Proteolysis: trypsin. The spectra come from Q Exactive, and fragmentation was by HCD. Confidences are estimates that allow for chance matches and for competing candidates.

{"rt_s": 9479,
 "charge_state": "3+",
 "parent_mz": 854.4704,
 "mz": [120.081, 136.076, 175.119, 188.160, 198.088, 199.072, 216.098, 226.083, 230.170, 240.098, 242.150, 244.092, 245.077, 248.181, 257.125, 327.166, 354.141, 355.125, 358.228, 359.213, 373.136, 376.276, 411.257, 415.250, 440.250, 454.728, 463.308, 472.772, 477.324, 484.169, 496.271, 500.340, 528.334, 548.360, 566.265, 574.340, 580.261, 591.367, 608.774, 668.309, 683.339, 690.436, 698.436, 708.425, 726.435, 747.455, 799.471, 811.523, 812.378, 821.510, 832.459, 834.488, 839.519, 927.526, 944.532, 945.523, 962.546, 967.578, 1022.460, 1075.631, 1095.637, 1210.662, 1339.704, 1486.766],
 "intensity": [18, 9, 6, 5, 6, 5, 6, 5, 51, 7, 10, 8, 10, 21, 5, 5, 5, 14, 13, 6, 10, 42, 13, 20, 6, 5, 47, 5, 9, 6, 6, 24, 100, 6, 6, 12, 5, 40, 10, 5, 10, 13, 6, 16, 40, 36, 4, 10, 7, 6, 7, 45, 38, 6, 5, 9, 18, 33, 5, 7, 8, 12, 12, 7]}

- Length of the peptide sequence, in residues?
  Residues: 19.

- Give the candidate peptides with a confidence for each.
  (tmt)-QGLPTLQQDEFLQSGVQSK(tmt)
Confidence in the match: 99%

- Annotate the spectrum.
  528.334 = b3, 230.170 = intact tag, 463.308 = y2, 834.488 = y6, 376.276 = y1, 591.367 = y3, 726.435 = b5, 839.519 = b6, 747.455 = y5, 967.578 = b7, 500.340 = a3, 415.250 = b2, 962.546 = y7, 120.081 = imm F, 708.425 = b5-H2O, 355.125 = QDE-H2O internal, 358.228 = b1, 690.436 = y4, 1210.662 = b9, 574.340 = y3-NH3, 1339.704 = b10, 683.339 = PTLQQD internal, 242.150 = LQ internal, 811.523 = a6, 373.136 = QDE internal, 245.077 = DE internal, 945.523 = y7-NH3, 244.092 = QD internal, 1095.637 = b8, 1486.766 = b11, 1075.631 = y8, 440.250 = PTLQ internal, 198.088 = QS-H2O internal, 821.510 = b6-H2O, 216.098 = QS internal, 698.436 = a5, 257.125 = QQ internal, 944.532 = y7-H2O, 472.772 = y7-H2O++

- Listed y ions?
  y1, y2, y3, y4, y5, y6, y7 and y8.